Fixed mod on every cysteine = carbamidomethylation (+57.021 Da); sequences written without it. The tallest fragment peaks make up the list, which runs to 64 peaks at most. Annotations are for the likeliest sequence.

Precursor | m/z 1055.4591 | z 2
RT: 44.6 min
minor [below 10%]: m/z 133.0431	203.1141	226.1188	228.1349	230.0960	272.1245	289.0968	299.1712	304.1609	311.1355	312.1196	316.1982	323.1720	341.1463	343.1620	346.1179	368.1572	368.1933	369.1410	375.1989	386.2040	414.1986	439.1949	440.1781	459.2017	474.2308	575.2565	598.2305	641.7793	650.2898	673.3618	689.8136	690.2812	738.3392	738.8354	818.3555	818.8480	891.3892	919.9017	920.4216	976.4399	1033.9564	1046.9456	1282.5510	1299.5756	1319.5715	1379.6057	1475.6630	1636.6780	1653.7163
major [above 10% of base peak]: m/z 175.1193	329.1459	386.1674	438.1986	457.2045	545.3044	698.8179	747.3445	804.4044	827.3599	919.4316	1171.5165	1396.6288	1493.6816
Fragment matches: 133.0431: imm. C(cam); 175.1193: y1; 226.1188: int(PQ); 228.1349: int(LGG); 272.1245: b2; 289.0968: int(GAC); 299.1712: int(QGL); 304.1609: y2; 311.1355: b3-H2O; 323.1720: int(PPQ); 329.1459: b3; 341.1463: int(PQD); 346.1179: int(GGAC); 368.1572: b4-H2O; 375.1989: y3; 386.1674: b4; 438.1986: int(PPQD); 439.1949: b5-H2O; 457.2045: b5; 545.3044: y5; 575.2565: int(PPQDH); 641.7793: y11-NH3++; 650.2898: y11++; 673.3618: y6; 689.8136: y12-H2O++; 690.2812: int(PPQDHD); 698.8179: y12++; 738.3392: y13-H2O++; 738.8354: y13-NH3++; 747.3445: y13++; 804.4044: y7; 818.3555: y14-H2O++; 818.8480: y14-NH3++; 827.3599: y14++; 891.3892: y16++; 919.4316: y8; 919.9017: y17++; 976.4399: y18++; 1046.9456: p-NH3++; 1171.5165: y10; 1282.5510: y11-NH3; 1299.5756: y11; 1379.6057: y12-NH3; 1396.6288: y12; 1475.6630: y13-H2O; 1493.6816: y13; 1636.6780: y14-NH3; 1653.7163: y14
Possible peptides:
1. [Carbamyl]-DLGGACPPQDHDMQGLAER - 0.99
Mods: carbamylation on the N-terminus
Molecular formula: C84H132N28O32S2
Explained intensity: 91%
Backbone bonds with an ion: 16 of 18
Protein: Serine/threonine-protein kinase D2 (PRKD2, Q9BZL6)
Location: 856-874
Order not fixed by the main ion series: D10-H11, G15-L16

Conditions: Organism(s): Homo sapiens. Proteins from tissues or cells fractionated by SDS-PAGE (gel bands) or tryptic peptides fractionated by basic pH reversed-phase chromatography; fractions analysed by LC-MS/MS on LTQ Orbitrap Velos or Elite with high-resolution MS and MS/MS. Sample conditions: clinical group: histologically normal; time: adult; material: CD4+ T cells; extract: basic reversed-phase peptide fractionation; method: basic reversed-phase fractionation, LTQ Orbitrap Elite; fraction: 24. Enzymatic digestion was performed using trypsin. MS2 fragmentation method: HCD.